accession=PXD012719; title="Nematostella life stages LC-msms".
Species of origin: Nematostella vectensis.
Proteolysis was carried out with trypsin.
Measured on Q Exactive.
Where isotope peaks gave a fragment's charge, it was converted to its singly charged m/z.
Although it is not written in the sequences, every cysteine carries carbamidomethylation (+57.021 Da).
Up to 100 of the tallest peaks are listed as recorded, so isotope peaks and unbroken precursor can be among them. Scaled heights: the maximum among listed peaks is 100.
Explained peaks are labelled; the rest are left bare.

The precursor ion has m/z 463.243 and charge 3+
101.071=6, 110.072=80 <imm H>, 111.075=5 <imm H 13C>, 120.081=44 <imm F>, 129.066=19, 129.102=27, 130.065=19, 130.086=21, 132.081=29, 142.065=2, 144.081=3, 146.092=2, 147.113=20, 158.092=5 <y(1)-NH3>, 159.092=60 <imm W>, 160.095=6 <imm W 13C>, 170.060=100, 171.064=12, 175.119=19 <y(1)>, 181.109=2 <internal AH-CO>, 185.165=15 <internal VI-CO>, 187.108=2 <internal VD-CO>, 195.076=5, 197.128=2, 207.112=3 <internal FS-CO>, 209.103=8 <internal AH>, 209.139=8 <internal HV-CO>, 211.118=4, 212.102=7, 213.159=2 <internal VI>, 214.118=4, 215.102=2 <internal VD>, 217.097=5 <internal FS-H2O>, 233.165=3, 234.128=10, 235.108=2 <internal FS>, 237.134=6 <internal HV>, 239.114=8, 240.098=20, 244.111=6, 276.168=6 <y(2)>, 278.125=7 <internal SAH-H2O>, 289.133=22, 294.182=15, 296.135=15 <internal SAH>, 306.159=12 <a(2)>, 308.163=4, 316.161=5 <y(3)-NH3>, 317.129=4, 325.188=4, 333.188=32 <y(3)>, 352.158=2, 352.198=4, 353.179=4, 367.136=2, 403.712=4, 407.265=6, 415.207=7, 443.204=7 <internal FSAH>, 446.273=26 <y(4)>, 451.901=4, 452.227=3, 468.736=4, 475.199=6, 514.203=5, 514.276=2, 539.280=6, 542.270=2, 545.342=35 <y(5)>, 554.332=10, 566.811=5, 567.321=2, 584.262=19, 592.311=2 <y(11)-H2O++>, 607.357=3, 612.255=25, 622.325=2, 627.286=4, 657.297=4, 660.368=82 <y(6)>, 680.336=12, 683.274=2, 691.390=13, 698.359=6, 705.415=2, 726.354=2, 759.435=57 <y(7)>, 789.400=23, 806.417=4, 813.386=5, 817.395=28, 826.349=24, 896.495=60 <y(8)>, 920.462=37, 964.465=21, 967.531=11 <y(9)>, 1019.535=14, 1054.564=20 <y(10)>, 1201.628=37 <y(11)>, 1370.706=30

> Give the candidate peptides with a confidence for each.
1. WFSAHVDVIGTR | near certain

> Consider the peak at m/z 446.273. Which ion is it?
That's y(4) at m/z 446.273, in other words the last 4 residues (IGTR), charge 1+.

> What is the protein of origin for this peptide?
3-keto-disaccharide hydrolase domain-containing protein (NEMVEDRAFT_v1g246689, A7SQ30), residues 328 to 339.